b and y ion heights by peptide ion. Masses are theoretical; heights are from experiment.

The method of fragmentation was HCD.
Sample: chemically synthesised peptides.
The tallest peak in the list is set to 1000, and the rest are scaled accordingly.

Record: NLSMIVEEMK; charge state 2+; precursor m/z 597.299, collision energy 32
147.113 (I=50) "y1"
228.134 (I=460) "b2"
278.153 (I=140) "y2"
315.166 (I=100) "b3"
407.196 (I=100) "y3"
446.207 (I=20) "b4"
536.238 (I=200) "y4"
559.291 (I=10) "b5"
635.307 (I=320) "y5"
748.391 (I=270) "y6"
879.431 (I=290) "y7"
966.463 (I=1000) "y8"
1079.547 (I=20) "y9"

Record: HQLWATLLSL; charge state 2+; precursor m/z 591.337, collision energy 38
110.071 (I=301) "immonium H"
132.102 (I=494) "y1"
219.134 (I=1000) "y2"
266.125 (I=747) "b2"
318.666 (I=24) "b5^2+"
332.218 (I=36) "y3"
369.190 (I=84) "b6^2+"
379.209 (I=566) "b3"
565.288 (I=374) "b4"
636.325 (I=458) "b5"
737.373 (I=603) "b6"
850.457 (I=410) "b7"
963.541 (I=36) "b8"

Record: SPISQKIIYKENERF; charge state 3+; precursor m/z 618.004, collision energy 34
185.092 (I=840) "b2"
226.119 (I=140) "y3^2+"
298.176 (I=210) "b3"
322.187 (I=170) "y2"
385.208 (I=50) "b4"
411.709 (I=160) "y6^2+"
451.230 (I=90) "y3"
493.241 (I=120) "y7^2+"
513.267 (I=60) "b5"
549.783 (I=90) "y8^2+"
565.273 (I=400) "y4"
606.325 (I=130) "y9^2+"
641.362 (I=140) "b6"
670.372 (I=220) "y10^2+"
694.315 (I=830) "y5"
734.401 (I=110) "y11^2+"
754.446 (I=210) "b7"
777.917 (I=880) "y12^2+"
822.410 (I=640) "y6"
834.459 (I=470) "y13^2+"
867.530 (I=80) "b8"
985.474 (I=1000) "y7"
1098.558 (I=810) "y8"
1211.642 (I=410) "y9"
1339.737 (I=70) "y10"

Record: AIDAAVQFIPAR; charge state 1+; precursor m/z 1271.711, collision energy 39
175.119 (I=580) "y1"
185.128 (I=160) "b2"
246.156 (I=50) "y2"
300.155 (I=710) "b3"
343.209 (I=750) "y3"
371.193 (I=720) "b4"
442.230 (I=1000) "b5"
456.293 (I=170) "y4"
541.298 (I=430) "b6"
603.361 (I=130) "y5"
669.357 (I=150) "b7"
731.420 (I=80) "y6"
816.425 (I=140) "b8"
830.488 (I=50) "y7"
901.525 (I=50) "y8"
972.562 (I=930) "y9"
1087.589 (I=30) "y10"

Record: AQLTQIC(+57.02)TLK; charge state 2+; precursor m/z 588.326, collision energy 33
147.113 (I=315) "y1"
200.103 (I=1000) "b2"
260.197 (I=65) "y2"
313.187 (I=109) "b3"
361.245 (I=109) "y3"
414.235 (I=33) "b4"
432.236 (I=22) "y7^2+"
521.275 (I=315) "y4"
542.293 (I=33) "b5"
634.359 (I=272) "y5"
762.418 (I=207) "y6"
863.466 (I=652) "y7"
916.456 (I=22) "b8"
976.550 (I=739) "y8"

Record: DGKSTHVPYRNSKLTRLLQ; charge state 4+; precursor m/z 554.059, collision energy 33
147.076 (I=90) "y1"
260.160 (I=10) "y2"
313.648 (I=240) "b6^2+"
363.182 (I=50) "b7^2+"
489.230 (I=20) "b5"
496.960 (I=80) "y12^3+"
529.982 (I=10) "y13^3+"
575.669 (I=10) "y14^3+"
614.331 (I=10) "b16^3+"
626.289 (I=250) "b6"
630.393 (I=60) "y5"
638.362 (I=60) "y16^3+"
681.060 (I=30) "y17^3+"
689.720 (I=20) "b18^3+"
696.410 (I=20) "y11^2+"
700.068 (I=10) "y18^3+"
725.358 (I=30) "b7"
743.477 (I=50) "y6"
744.936 (I=1000) "y12^2+"
794.470 (I=60) "y13^2+"

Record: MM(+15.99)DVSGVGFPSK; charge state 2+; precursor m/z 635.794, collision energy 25
147.113 (I=50) "y1"
234.145 (I=60) "y2"
279.083 (I=510) "b2"
331.198 (I=910) "y3"
394.110 (I=360) "b3"
478.266 (I=90) "y4"
493.179 (I=300) "b4"
535.287 (I=350) "y5"
570.274 (I=260) "y11^2+"
580.211 (I=70) "b5"
634.356 (I=70) "y6"
637.232 (I=40) "b6"
691.377 (I=310) "y7"
736.300 (I=100) "b7"
778.409 (I=960) "y8"
793.322 (I=50) "b8"
877.478 (I=220) "y9"
940.390 (I=180) "b9"
992.505 (I=1000) "y10"
1139.540 (I=120) "y11"

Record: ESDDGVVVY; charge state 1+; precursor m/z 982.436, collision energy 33
182.081 (I=65) "y1"
217.082 (I=43) "b2"
281.150 (I=130) "y2"
332.109 (I=120) "b3"
447.136 (I=185) "b4"
504.157 (I=413) "b5"
603.226 (I=1000) "b6"
702.294 (I=413) "b7"
801.362 (I=65) "b8"

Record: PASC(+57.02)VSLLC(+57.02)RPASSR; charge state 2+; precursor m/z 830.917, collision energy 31
169.097 (I=405) "b2"
175.119 (I=865) "y1"
256.129 (I=393) "b3"
262.151 (I=90) "y2"
349.183 (I=90) "y3"
416.160 (I=449) "b4"
515.228 (I=360) "b5"
517.273 (I=1000) "y5"
573.806 (I=124) "y10^2+"
602.260 (I=157) "b6"
623.340 (I=202) "y11^2+"
656.829 (I=56) "b12^2+"
673.374 (I=90) "y6"
703.356 (I=146) "y12^2+"
715.344 (I=191) "b7"
746.872 (I=191) "y13^2+"
782.390 (I=191) "y14^2+"
828.428 (I=146) "b8"
833.405 (I=90) "y7"
946.489 (I=90) "y8"
1144.560 (I=371) "b10"
1146.605 (I=214) "y10"
1312.650 (I=79) "b12"
1486.714 (I=135) "b14"

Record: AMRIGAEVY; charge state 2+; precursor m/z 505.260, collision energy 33
182.081 (I=470) "y1"
281.150 (I=100) "y2"
359.186 (I=40) "b3"
365.189 (I=30) "b7^2+"
472.270 (I=20) "b4"
529.292 (I=20) "b5"
600.329 (I=100) "b6"
729.371 (I=1000) "b7"
807.436 (I=20) "y7"
828.440 (I=250) "b8"

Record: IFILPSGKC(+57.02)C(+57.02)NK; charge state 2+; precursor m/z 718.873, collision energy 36
147.113 (I=20) "y1"
261.160 (I=1000) "b2"
374.244 (I=190) "b3"
421.186 (I=30) "y3"
427.186 (I=20) "y7^2+"
475.713 (I=160) "y8^2+"
532.255 (I=40) "y9^2+"
581.217 (I=130) "y4"
709.312 (I=30) "y5"
766.333 (I=90) "y6"
853.365 (I=110) "y7"
950.418 (I=570) "y8"
1063.502 (I=90) "y9"
1176.586 (I=30) "y10"